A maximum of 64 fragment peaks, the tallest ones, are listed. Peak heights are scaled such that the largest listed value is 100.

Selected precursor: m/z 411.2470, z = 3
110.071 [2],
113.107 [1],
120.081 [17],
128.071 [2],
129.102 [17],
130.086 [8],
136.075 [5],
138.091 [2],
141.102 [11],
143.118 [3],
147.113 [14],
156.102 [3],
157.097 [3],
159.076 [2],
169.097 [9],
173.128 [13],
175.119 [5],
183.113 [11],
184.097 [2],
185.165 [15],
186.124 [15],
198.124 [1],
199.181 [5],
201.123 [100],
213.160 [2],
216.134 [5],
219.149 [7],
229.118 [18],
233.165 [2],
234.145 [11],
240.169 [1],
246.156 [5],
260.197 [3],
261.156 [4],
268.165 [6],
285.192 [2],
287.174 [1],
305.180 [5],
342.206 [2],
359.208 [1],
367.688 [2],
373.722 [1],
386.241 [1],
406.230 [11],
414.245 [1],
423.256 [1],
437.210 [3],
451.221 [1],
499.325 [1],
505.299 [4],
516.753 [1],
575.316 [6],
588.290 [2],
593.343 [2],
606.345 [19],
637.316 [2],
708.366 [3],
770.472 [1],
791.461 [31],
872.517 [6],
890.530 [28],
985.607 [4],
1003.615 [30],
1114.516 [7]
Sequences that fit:
* DLIVK[Carbamidomethyl]TVTASK: likely
Fragment ions: y1 (147.113) | y2 (234.145) | y3 (305.180) | y4 (406.230) | y5 (505.299) | y6 (606.345) | y7 (791.461) | y8 (890.530) | y9 (1003.615) | b2 (229.118) | b3 (342.206) | y1-H2O (129.102) | y1-NH3 (130.086) | y2-H2O (216.134) | y3-H2O (287.174) | y8-H2O (872.517) | y9-H2O (985.607) | b4-H2O (423.256) | a2 (201.123) | AS internal (159.076) | IV-CO internal (185.165) | IV internal (213.160) | VK[Carbamidomethyl] internal (285.192) | VK[Carbamidomethyl]T internal (386.241) | IVK[Carbamidomethyl]T internal (499.325)

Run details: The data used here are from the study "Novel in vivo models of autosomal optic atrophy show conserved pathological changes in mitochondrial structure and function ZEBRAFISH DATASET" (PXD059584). Source species: Danio rerio. The sample: material: larval heads. Proteins were digested with trypsin. The mass spectrometer was Q Exactive. Multiply charged fragments may be listed at their singly charged m/z, since the data were charge-deconvoluted.